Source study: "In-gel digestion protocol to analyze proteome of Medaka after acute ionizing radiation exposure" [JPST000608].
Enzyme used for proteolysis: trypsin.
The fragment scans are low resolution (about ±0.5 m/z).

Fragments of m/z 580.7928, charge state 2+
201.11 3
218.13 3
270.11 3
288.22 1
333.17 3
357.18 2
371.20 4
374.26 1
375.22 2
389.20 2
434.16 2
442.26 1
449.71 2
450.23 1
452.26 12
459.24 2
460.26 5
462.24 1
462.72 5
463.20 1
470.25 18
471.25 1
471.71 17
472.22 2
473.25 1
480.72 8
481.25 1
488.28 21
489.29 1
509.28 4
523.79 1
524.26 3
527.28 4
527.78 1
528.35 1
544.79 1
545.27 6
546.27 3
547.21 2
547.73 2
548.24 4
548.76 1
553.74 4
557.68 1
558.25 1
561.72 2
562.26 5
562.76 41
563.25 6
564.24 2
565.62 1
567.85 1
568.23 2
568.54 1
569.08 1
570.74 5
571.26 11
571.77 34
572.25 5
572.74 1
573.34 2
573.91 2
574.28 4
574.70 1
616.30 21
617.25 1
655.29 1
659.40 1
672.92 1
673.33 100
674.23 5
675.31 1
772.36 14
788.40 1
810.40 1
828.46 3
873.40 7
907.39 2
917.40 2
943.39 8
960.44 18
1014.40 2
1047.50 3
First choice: LSSTVGPGEDAK 99%
PTMs: none
Chemical formula: C48H81N13O20
Theoretical neutral mass: 1159.5721 Da
Precursor mass error: -0.9 ppm
Matched intensity: 64%
Cleavages seen: 8 of 11
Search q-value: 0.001
Neutral mass: 1159.571 Da
Fragment ions: 218.13 (y2), 333.17 (y3), 616.30 (y6), 673.33 (y7), 772.36 (y8), 873.40 (y9), 960.44 (y10), 480.72 (y10^2), 1047.50 (y11), 524.26 (y11^2), 488.28 (b5), 545.27 (b6), 828.46 (b9), 943.39 (b10), 471.71 (y10-H2O^2), 270.11 (b3-H2O), 371.20 (b4-H2O), 470.25 (b5-H2O), 527.28 (b6-H2O), 460.26 (a5), 571.77 (precursor-H2O^2), 471.25 (b5-H2O 13C), 489.29 (b5 13C), 546.27 (b6 13C), 617.25 (y6 13C), 674.23 (y7 13C)